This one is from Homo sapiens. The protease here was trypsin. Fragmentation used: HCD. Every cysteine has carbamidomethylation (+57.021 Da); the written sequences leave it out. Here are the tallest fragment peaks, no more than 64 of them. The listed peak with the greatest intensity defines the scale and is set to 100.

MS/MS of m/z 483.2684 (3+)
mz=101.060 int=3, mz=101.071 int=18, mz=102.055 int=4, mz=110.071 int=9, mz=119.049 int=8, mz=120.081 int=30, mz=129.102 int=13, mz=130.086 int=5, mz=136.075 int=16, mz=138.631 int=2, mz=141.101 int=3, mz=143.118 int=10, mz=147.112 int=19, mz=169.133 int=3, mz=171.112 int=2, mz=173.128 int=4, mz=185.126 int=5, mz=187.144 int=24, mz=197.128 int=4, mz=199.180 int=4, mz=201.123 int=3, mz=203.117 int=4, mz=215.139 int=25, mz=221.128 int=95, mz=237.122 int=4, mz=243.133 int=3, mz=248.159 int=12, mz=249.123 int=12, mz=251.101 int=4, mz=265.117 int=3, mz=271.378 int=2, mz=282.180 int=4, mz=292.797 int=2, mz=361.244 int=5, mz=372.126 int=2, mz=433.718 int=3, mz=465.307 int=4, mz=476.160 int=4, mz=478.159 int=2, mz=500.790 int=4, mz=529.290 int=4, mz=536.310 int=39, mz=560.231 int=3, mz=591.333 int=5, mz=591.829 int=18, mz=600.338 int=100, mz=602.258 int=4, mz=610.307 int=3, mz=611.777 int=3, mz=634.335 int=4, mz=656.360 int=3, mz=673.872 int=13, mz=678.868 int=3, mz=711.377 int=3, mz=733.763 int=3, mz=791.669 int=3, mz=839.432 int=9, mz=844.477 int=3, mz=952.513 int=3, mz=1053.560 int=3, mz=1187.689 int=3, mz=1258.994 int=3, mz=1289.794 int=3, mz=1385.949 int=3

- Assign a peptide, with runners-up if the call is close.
  #1 TFQARPLSADLTK - 99%

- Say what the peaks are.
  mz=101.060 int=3 unassigned, mz=101.071 int=18 immonium Q, mz=102.055 int=4 unassigned, mz=110.071 int=9 unassigned, mz=119.049 int=8 unassigned, mz=120.081 int=30 immonium F, mz=129.102 int=13 y1-H2O, mz=130.086 int=5 y1-NH3, mz=136.075 int=16 unassigned, mz=138.631 int=2 unassigned, mz=141.101 int=3 unassigned, mz=143.118 int=10 unassigned, mz=147.112 int=19 y1, mz=169.133 int=3 unassigned, mz=171.112 int=2 unassigned, mz=173.128 int=4 LS-CO internal, mz=185.126 int=5 unassigned, mz=187.144 int=24 LT-CO internal, mz=197.128 int=4 LT-H2O internal, mz=199.180 int=4 unassigned, mz=201.123 int=3 LS internal, mz=203.117 int=4 unassigned, mz=215.139 int=25 LT internal, mz=221.128 int=95 a2, mz=237.122 int=4 unassigned, mz=243.133 int=3 unassigned, mz=248.159 int=12 y2, mz=249.123 int=12 b2, mz=251.101 int=4 unassigned, mz=265.117 int=3 unassigned, mz=271.378 int=2 unassigned, mz=282.180 int=4 unassigned, mz=292.797 int=2 unassigned, mz=361.244 int=5 y3, mz=372.126 int=2 unassigned, mz=433.718 int=3 unassigned, mz=465.307 int=4 unassigned, mz=476.160 int=4 unassigned, mz=478.159 int=2 unassigned, mz=500.790 int=4 y9++, mz=529.290 int=4 y5-H2O, mz=536.310 int=39 y10++, mz=560.231 int=3 unassigned, mz=591.333 int=5 y11-H2O++, mz=591.829 int=18 y11-NH3++, mz=600.338 int=100 y11++, mz=602.258 int=4 unassigned, mz=610.307 int=3 unassigned, mz=611.777 int=3 unassigned, mz=634.335 int=4 y6, mz=656.360 int=3 unassigned, mz=673.872 int=13 y12++, mz=678.868 int=3 unassigned, mz=711.377 int=3 unassigned, mz=733.763 int=3 unassigned, mz=791.669 int=3 unassigned, mz=839.432 int=9 unassigned, mz=844.477 int=3 y8, mz=952.513 int=3 unassigned, mz=1053.560 int=3 unassigned, mz=1187.689 int=3 unassigned, mz=1258.994 int=3 unassigned, mz=1289.794 int=3 unassigned, mz=1385.949 int=3 unassigned

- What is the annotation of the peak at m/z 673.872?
  The peak at m/z 673.872 belongs to y12++, i.e. the last 12 residues (FQARPLSADLTK), charge 2+.